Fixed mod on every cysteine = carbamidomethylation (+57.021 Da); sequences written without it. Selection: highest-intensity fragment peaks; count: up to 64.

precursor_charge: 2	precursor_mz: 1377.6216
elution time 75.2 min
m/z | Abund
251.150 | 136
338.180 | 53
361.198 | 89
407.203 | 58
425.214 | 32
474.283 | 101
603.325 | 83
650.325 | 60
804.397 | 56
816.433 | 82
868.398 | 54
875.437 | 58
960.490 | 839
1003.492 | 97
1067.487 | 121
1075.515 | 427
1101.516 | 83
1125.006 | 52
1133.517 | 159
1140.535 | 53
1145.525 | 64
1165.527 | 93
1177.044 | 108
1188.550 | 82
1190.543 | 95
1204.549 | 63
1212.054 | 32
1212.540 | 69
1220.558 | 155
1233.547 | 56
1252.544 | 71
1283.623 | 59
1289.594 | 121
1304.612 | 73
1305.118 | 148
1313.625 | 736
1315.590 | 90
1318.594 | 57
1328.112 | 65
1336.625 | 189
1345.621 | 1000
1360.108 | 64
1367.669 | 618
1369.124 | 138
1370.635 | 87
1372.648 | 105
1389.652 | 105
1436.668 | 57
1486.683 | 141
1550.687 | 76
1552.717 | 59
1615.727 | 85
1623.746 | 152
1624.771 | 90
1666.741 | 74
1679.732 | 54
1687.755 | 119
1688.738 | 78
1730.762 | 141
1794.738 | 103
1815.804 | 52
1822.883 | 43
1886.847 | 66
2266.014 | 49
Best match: LHSSPQM(+15.99)AAQHNM(+15.99)VDDGSGGVEIWR
Assignment confidence: firm
Close rivals: none in contention
Mods: oxidation on M7 and oxidation on M13; Molecular formula: C114H176N36O40S2; Precursor mass error: +0.0 ppm; Matched intensity: 63%; Bond coverage: 17 of 24; Protein: Scinderin (Scin, Q60604); Organism: Mus musculus
Fragment assignments: 361.198: y2 | 474.283: y3 | 603.325: y4 | 816.433: y7 | 960.490: y9 | 1075.515: y10 | 1190.543: y11 | 1289.594: y12 | 1550.687: y14 | 1687.755: y15 | 1815.804: y16 | 1886.847: y17 | 1165.527: y21^2 | 1252.544: y23^2 | 251.150: b2 | 338.180: b3 | 425.214: b4 | 650.325: b6 | 868.398: b8 | 1067.487: b10 | 1204.549: b11 | 1318.594: b12 | 1679.732: b15 | 1794.738: b16 | 1372.648: y13-CH4SO | 1486.683: y14-CH4SO | 1623.746: y15-CH4SO | 2266.014: y21-CH4SO | 1133.517: y21-CH4SO^2 | 1220.558: y23-CH4SO^2 | 407.203: b4-H2O | 804.397: b8-CH4SO | 875.437: b9-CH4SO | 1003.492: b10-CH4SO | 1615.727: b15-CH4SO | 1730.762: b16-CH4SO | 1345.621: prec-CH4SO^2 | 1369.124: prec-NH3^2

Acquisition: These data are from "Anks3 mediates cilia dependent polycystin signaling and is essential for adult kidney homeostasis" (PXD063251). Organism(s): Mus musculus. The sample was digested using trypsin. The peptides were measured on Q Exactive Plus.